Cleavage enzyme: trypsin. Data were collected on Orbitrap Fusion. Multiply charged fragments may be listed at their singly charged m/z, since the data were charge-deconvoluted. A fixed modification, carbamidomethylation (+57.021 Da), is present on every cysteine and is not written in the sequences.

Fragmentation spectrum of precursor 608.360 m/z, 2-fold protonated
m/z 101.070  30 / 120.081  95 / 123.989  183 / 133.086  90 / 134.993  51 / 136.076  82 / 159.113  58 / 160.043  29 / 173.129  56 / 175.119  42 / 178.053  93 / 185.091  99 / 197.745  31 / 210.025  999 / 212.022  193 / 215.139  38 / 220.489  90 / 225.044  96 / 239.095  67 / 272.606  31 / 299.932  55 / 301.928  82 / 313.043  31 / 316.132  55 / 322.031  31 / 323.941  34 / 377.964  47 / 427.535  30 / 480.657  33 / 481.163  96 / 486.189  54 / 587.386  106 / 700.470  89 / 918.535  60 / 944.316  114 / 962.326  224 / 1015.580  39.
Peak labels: {"175.119": "y1", "587.386": "y5", "700.470": "y6", "918.535": "y8", "1015.580": "y9", "173.129": "a2"}
Best hit: LSPSMIVLVTR
How sure: 90%
Other possibilities: none in contention
Mods: none
Intensity explained: 11%
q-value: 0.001
Measured neutral mass: 1214.705 Da
Order taken from the database: L1-S2, S4-M5, V7-T10